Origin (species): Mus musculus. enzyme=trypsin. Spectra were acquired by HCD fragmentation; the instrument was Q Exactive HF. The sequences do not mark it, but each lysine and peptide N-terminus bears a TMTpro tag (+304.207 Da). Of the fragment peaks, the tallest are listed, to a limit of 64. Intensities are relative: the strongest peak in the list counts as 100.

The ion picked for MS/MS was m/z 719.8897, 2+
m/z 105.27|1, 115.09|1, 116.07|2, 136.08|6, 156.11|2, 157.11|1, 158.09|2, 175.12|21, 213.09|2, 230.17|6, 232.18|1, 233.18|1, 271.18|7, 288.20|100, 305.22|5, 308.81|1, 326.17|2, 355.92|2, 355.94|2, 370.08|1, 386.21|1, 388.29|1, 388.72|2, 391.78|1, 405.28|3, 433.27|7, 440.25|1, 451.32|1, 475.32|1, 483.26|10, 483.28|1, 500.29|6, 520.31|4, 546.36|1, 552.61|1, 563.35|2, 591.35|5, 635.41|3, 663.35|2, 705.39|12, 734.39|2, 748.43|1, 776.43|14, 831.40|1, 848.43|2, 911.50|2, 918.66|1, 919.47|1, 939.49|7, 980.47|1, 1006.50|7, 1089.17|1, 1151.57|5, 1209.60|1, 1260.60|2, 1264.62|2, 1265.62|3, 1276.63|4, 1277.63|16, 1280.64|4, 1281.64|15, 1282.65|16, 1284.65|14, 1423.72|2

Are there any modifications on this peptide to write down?
Modifications to report: none.

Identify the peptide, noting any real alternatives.
QSANAYPDLR, probability 99%

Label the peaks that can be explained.
136.08: imm(Y), 157.11: y1-H2O, 158.09: y1-NH3, 175.12: y1, 213.09: PD internal, 271.18: y2-NH3, 288.20: y2, 305.22: whole tag, 326.17: PDL internal, 386.21: y3-NH3, 405.28: a1, 433.27: b1, 483.26: y4-NH3, 500.29: y4, 520.31: b2, 563.35: a3, 591.35: b3, 663.35: y5, 705.39: b4, 734.39: y6, 748.43: a5, 776.43: b5, 831.40: y7-NH3, 848.43: y7, 911.50: a6, 919.47: y8, 939.49: b6, 1006.50: y9, 1151.57: b8

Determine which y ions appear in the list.
y1, y2, y4, y5, y6, y7, y8 and y9.

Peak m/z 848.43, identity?
m/z 848.43 represents y7, namely the last 7 residues (NAYPDLR), charge 1+.